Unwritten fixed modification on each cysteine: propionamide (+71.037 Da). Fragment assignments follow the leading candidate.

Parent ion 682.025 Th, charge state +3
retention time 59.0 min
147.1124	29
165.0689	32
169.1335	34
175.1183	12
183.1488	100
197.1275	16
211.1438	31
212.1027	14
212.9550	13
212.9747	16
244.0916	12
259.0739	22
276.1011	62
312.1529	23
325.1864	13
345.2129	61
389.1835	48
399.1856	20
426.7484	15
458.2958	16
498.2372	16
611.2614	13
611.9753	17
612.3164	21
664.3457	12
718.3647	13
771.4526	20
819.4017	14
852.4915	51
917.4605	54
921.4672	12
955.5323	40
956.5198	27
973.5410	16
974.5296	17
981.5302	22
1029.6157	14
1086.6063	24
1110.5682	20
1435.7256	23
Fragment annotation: y1 147.1124; y8 852.4915; y8++ 426.7484; y9 981.5302; y10 1110.5682; y13 1435.7256; y13++ 718.3647; y15++ 819.4017; y17++ 917.4605; y17+++ 611.9753; b2 211.1438; a2 183.1488; int PVD 312.1529; int PVDS 399.1856; int PVDSPD 611.2614
Best hit: PIPVDSPDLEEPLSHSIAK
Posterior probability: 90%
Modified residues: none
Calculated mass: 2043.0524 Da
Intensity explained: 43%
Backbone bonds with an ion: 7 of 18
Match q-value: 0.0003
Source protein: Kininogen-1 (KNG1, P01044)
Order taken from the database: P1-I2, P3-V4, D5-S6, P7-L9, P12-A18

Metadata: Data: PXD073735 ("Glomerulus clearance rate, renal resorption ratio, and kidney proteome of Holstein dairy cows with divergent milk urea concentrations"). Taxonomy: Bos taurus. Sample details: strain: German Holstein; material: kidney cortex and medulla; medium: total mixed ration, 15% crude protein. Peptides were generated by digestion with trypsin. Data acquired on Q Exactive HF.